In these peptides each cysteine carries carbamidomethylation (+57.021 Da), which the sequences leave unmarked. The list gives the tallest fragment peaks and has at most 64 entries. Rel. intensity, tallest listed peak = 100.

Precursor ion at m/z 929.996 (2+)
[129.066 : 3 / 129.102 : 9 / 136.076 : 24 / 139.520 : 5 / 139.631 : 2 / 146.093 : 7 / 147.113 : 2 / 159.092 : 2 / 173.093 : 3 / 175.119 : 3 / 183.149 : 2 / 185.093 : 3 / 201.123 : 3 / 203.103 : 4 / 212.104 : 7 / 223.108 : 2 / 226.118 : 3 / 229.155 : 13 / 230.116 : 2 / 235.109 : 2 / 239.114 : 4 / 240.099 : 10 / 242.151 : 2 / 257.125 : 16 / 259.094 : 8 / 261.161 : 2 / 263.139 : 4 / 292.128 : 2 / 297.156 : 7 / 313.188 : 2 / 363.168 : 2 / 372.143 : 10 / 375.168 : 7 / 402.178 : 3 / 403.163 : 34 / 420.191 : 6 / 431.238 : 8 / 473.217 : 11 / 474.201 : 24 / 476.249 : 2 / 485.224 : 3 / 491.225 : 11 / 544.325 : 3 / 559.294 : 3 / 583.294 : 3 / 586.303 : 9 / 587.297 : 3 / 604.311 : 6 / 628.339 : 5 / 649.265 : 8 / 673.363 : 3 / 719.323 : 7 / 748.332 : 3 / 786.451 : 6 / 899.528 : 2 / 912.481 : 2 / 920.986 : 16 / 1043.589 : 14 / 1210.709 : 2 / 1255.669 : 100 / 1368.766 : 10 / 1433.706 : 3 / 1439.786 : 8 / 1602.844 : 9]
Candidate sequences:
- QQYALPDGSIIEIGQAR, probability 99%
Modified residues: none
Elemental formula: C81H131N23O27
Calculated monoisotopic mass: 1857.9585 Da
Intensity explained: 71%
Bond coverage: 11 of 16
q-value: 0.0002
Protein match: Beta-centractin (NEMVEDRAFT_v1g159077, A7RID7)
Position in protein: 239-255
Order taken from the database: P6-D7, G8-S9, G14-A16
Ions assigned: 175.119: y1, 431.238: y4, 544.325: y5, 673.363: y6, 786.451: y7, 899.528: y8, 1043.589: y10, 1255.669: y12, 628.339: y12++, 1368.766: y13, 1439.786: y14, 1602.844: y15, 257.125: b2, 420.191: b3, 491.225: b4, 604.311: b5, 239.114: b2-H2O, 240.099: b2-NH3, 402.178: b3-H2O, 403.163: b3-NH3, 473.217: b4-H2O, 474.201: b4-NH3, 586.303: b5-H2O, 920.986: precursor-H2O++, 201.123: int. SI, 235.109: int. YA, 292.128: int. QY, 363.168: int. QYA, 476.249: int. QYAL, 136.076: Y immonium

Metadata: The sample derives from Nematostella vectensis. Conditions of this sample: material: whole polyps (3 females pooled); strain: North Carolina population; treatment: control (20 °C, normal conditions). Peptides were produced with trypsin as the protease. Acquisition: HCD on Q Exactive.